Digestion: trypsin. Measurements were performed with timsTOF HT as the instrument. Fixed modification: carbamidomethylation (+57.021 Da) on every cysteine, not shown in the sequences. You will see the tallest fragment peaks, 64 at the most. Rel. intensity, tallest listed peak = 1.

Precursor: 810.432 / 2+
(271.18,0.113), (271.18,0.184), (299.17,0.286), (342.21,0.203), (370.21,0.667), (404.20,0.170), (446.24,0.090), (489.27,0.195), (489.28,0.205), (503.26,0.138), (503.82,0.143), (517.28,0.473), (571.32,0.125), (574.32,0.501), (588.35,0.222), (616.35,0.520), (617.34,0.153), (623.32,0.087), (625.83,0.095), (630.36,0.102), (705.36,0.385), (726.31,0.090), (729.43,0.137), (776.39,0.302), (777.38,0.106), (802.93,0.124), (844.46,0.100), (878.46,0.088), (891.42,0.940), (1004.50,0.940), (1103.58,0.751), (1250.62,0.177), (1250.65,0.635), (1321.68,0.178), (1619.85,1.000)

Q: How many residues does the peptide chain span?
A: The peptide is 16 residues long.

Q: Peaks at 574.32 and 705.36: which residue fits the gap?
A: The peaks are 131.04 apart, matching methionine (M) with residue mass 131.04.

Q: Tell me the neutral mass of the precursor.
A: The neutral mass is 1618.849 Da, from (m/z − 1.00728) × 2.

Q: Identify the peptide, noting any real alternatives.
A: AGGIAFVLDAMGEQLK (almost certain, 99%)

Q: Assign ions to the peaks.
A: precursor (1619.85) | y8 (891.42) | y9 (1004.50) | b5 (370.21) | y11 (1250.65) | b7 (616.35) | y5 (574.32) | b6 (517.28) | y6 (705.36) | y7 (776.39) | b4 (299.17) | a7 (588.35) | a6 (489.28) | a5 (342.21) | y12 (1321.68) | b8 (729.43) | a4 (271.18) | b9 (844.46) | y11^2 (625.83)